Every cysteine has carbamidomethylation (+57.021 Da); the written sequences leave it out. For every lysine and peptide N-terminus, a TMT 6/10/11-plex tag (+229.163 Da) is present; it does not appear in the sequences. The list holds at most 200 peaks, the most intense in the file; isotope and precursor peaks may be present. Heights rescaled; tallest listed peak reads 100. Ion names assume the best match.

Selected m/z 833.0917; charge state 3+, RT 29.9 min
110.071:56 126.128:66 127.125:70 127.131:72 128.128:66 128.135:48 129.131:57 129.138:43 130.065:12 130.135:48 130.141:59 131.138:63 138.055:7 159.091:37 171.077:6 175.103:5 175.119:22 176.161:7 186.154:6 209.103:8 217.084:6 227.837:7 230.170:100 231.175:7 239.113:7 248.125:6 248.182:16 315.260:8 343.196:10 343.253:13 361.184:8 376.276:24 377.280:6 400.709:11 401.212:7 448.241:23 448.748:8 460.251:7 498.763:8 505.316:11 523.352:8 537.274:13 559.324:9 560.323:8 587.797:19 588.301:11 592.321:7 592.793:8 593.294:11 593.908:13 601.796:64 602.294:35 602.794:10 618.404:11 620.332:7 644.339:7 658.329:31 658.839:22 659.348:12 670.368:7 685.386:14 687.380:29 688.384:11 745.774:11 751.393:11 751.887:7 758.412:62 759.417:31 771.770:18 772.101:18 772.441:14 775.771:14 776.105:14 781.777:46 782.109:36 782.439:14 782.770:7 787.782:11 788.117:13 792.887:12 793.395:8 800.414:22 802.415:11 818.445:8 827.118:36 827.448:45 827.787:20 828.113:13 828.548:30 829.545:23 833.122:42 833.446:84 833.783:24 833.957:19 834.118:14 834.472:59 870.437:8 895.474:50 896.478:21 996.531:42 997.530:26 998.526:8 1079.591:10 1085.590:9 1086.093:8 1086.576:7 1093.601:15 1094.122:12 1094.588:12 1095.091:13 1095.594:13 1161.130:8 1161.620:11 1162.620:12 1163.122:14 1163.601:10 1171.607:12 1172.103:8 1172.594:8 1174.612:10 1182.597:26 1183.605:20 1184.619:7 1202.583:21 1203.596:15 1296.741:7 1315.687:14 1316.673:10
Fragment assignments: 230.170 = whole tag, 127.131 = reporter ion, 127.125 = reporter ion, 126.128 = reporter ion, 128.128 = reporter ion, 601.796 = b9++, 131.138 = reporter ion, 758.412 = y7+, 130.141 = reporter ion, 129.131 = reporter ion, 110.071 = imm(H), 895.474 = y8+, 130.135 = reporter ion, 128.135 = reporter ion, 129.138 = reporter ion, 996.531 = y9+, 159.091 = imm(W), 602.294 = b9++ iso1, 759.417 = y7+ iso1, 658.329 = b10++, 687.380 = y6+, 997.530 = y9+ iso1, 1182.597 = y10+, 448.241 = y8++, 175.119 = y1+, 800.414 = b5+, 1202.583 = b9+, 896.478 = y8+ iso1, 1183.605 = y10+ iso1, 1203.596 = b9+ iso1, 685.386 = b4+, 1315.687 = b10+, 537.274 = b8++, 792.887 = b12-H2O++, 400.709 = b5++, 688.384 = y6+ iso1, 593.294 = b9-NH3++, 751.393 = b11++, 602.794 = b9++ iso2, 343.196 = b4++, 559.324 = y5+, 998.526 = y9+ iso2, 793.395 = b12-H2O++ iso1, 361.184 = y3+, 870.437 = b13++, 592.793 = b9-H2O++, 498.763 = y9++, 209.103 = int. HA, 460.251 = y4+, 401.212 = b5++ iso1, 231.175 = whole tag iso1, 1184.619 = y10+ iso2, 239.113 = int. TH, 217.084 = int. SE
Peptide: SRPDDSVSELWTHAQVVGER
Confidence: confident, 99%
Modifications: only the fixed ones; Chemical formula: C104[13C]4H170N31[15N]O36; Explained intensity: 58%; Bond coverage: 13 of 19; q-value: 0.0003; Protein: Retinol-binding protein 3 (RBP3, P10745); Specificity: one end was not made by the enzyme; Order not fixed by the main ion series: S1-D4, S6-S8, G18-E19

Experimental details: This one is from Homo sapiens. Vitreous lysed with protease and phosphatase inhibitors, acetone-precipitated, trypsin-digested, TMT-labelled, high-pH RP fractionated into 9 fractions, IMAC phosphopeptide enrichment; nanoLC-MS/MS on Orbitrap Exploris 480 with FAIMS, DDA HCD. Sample conditions: material: vitreous humor. Protein digestion was performed with trypsin. Recorded with HCD fragmentation (instrument: Orbitrap Exploris 480).